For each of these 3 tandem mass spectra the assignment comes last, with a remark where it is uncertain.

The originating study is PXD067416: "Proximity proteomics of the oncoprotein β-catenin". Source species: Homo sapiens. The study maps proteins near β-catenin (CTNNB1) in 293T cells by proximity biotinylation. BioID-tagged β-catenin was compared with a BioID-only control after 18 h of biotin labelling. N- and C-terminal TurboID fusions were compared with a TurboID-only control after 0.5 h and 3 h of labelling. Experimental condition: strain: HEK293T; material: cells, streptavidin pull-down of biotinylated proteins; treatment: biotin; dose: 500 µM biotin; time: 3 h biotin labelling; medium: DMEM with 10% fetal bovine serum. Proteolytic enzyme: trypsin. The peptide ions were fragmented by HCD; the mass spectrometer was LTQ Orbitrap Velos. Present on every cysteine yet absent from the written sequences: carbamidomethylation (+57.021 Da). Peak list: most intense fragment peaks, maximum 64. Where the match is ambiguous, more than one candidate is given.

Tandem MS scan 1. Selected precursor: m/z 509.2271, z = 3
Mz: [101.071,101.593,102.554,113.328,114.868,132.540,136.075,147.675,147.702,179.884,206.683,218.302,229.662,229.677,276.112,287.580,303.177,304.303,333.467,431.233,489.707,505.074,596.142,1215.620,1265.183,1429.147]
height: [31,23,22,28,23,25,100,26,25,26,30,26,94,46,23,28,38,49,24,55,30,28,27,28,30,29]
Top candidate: AAAGEFADDPCSSVK picked at isotope +1 [55%]; other [45%]
Measured neutral mass: 1524.659 Da (M+1 peak)
Peak assignments: y(9)++ = 489.707

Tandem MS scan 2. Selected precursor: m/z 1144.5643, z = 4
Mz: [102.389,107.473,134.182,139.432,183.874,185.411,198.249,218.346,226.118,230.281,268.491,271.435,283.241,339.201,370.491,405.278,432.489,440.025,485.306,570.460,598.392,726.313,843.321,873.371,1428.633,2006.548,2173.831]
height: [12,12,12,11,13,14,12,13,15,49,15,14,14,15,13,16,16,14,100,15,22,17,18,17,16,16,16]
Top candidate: MPDVPDAFPELSELSVSQLTDMNEQEEVLLEQFLTLPQLK picked at isotope +2 [35%]; MPDVPDAFPELSELSVSQLTDMN(+0.98)EQEEVLLEQFLTLPQLK picked at isotope +1 [15%]; other [50%]
Measured neutral mass: 4574.228 Da (M+2 peak)
Peak assignments (first sequence): internal-LPQ = 339.201, y(4) = 485.306, y(5) = 598.392, b(7) = 726.313, b(13) = 1428.633

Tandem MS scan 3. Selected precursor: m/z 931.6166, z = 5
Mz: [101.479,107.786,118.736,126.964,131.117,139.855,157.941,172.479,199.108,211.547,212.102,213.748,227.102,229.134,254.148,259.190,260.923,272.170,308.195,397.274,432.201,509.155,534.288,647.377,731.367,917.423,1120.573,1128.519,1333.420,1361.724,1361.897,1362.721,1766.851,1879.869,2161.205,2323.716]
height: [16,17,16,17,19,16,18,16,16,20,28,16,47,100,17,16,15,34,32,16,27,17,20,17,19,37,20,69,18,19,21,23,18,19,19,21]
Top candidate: VCKDGGELLCCDTCPSSYHIHCLNPPLPEIPNGEWLCPR picked at isotope +3 [40%]; VCKDGGELLCCDTCPSSYHIHCLN(+0.98)PPLPEIPNGEWLCPR picked at isotope +2 [15%]; other [45%]
Measured neutral mass: 4653.047 Da (M+3 peak)
Peak assignments (first sequence): y(2) = 272.170, internal-PPL = 308.195, y(3) = 432.201, internal-PPLPE = 534.288, internal-PPLPEI = 647.377, y(5) = 731.367, y(7) = 917.423, y(9) = 1128.519